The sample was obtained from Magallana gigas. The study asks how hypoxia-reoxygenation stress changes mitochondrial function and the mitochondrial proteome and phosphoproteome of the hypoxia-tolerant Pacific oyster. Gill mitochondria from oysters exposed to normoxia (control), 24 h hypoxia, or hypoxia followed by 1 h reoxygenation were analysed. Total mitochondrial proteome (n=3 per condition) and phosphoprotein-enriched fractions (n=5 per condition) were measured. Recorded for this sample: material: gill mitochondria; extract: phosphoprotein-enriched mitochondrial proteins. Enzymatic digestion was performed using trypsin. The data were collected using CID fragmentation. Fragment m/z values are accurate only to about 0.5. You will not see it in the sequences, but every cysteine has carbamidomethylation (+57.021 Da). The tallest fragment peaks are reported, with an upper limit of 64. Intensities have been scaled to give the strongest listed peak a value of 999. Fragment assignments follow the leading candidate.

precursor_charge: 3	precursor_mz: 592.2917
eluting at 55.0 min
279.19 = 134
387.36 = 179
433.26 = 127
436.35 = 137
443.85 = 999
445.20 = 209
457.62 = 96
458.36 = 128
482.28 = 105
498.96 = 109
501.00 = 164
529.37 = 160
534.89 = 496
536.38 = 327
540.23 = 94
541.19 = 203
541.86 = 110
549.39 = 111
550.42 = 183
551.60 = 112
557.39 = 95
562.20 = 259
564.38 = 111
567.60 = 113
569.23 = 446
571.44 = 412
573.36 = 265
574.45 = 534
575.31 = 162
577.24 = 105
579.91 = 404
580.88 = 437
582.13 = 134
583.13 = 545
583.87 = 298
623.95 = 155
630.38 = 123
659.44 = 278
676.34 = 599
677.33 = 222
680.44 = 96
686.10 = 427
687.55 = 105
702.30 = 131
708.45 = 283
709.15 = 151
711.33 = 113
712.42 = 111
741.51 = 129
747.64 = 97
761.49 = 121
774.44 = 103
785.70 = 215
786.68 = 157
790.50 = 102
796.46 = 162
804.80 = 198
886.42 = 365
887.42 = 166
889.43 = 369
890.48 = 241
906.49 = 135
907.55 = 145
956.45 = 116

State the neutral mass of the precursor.
Using (m/z − 1.00728) × 3, the mass is 1773.853 Da.

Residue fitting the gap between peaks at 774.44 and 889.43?
The gap equals 114.99 and corresponds to aspartate (D), which has a residue mass of 115.03.

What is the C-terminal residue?
R (arginine).

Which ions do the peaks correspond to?
- 433.26: y3 +EER
- 562.20: y4 +E
- 676.34: y5 +N
- 886.42: y7 +PL
- 443.85: y7++
- 573.36: y10++ +GSD
- 623.95: y11++ +T
- 709.15: y13++ +VA
- 458.36: b4
- 529.37: b5 +A
- 630.38: b6 +T
- 774.44: b8 +GS
- 889.43: b9 +D
- 445.20: b9++
- 550.42: b11++ +PL
- 677.33: y5 iso1
- 887.42: y7 iso1
- 890.48: b9 iso1

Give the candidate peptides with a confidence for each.
MKVVATGSDPLNEEER
Probability: 99%
Lower-ranked matches: nothing close

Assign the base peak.
Assignment for m/z 443.85: y7++, i.e. the last 7 residues (PLNEEER), charge 2+.

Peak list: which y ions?
y3, y4, y5, y7, y10, y11 and y13.

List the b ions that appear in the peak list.
b4, b5, b6, b8, b9 and b11.

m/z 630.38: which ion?
At m/z 630.38: b6, corresponding to the first 6 residues (MKVVAT), charge 1+.